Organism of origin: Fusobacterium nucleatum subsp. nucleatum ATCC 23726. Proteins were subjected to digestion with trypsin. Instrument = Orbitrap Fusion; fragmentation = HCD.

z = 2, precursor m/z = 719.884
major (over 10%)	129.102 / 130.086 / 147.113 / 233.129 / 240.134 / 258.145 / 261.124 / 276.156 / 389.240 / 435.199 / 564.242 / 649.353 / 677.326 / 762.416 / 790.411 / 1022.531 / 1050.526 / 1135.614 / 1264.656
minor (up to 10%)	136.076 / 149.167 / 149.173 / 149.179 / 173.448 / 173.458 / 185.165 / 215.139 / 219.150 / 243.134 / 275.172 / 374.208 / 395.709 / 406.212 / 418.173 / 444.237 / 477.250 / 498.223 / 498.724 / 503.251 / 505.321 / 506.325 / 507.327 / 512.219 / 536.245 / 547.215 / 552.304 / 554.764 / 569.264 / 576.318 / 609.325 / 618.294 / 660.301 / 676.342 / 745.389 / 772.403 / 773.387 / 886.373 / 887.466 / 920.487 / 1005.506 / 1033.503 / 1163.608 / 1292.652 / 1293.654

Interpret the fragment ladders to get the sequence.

The precursor ion (m/z 719.884, charge 2+) has a neutral mass of 1437.753 Da.

y series, C-terminal residue first, counted from water plus a proton (19.018):
y1 147.113: +128.095 = K
y2 276.156: +129.043 = E
y3 389.240: +113.084 = L/I
y4 552.304: +163.064 = Y
y5 649.353: +97.049 = P
Gap between the last y ion and the whole peptide (MH+): 789.41 = a gap (residues unknown)

b ladder, read from the N-terminal end, beginning with a proton (1.007):
b ion 435.199: +434.192 = a gap (residues unknown)
b ion 564.242: +129.043 = E
b ion 677.326: +113.084 = L/I
b ion 790.411: +113.085 = L/I
b ion 887.466: +97.055 = P
b ion 1050.526: +163.060 = Y
b ion 1163.608: +113.082 = L/I
b ion 1292.652: +129.044 = E
Interval from the last b ion to the full peptide (MH+ less H2O): 128.10 = K

Putting the steps together: <gap 434.192>ELLPYLEK. This is not a full sequence. L = Leu or Ile.

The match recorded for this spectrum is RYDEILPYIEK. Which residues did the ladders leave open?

434.192 = RYD (calculated 434.191)
The peptide's calculated mass is 1437.750 Da.

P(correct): 99%
Peak labels: y1 147.113, y2 276.156, y3 389.240, y4 552.304, y5 649.353, b3 435.199, b4 564.242, b5 677.326, b6 790.411, b6^2+ 395.709, b7 887.466, b7^2+ 444.237, b8 1050.526, b9 1163.608, b10 1292.652, y1-H2O 129.102, y1-NH3 130.086, y2-H2O 258.145, y10-H2O 1264.656, b3-NH3 418.173, b4-NH3 547.215, b5-NH3 660.301, b6-H2O 772.403, b6-NH3 773.387, b8-NH3 1033.503, a4 536.245, a6 762.416, a8 1022.531, a9 1135.614, internal EI-CO 215.139, internal PY-CO 233.129, internal EI 243.134, internal PY 261.124, internal LPY 374.208, internal PYIE 503.251, imm Y 136.076, b10 13C 1293.654
Looks chimeric with: SGLSDHTMGHLVATTAVAMGAK, 3+, precursor 719.03. Ions: y3 275.172, y4 406.212, y5 477.250, y6 576.318, b9 886.373, y10 920.487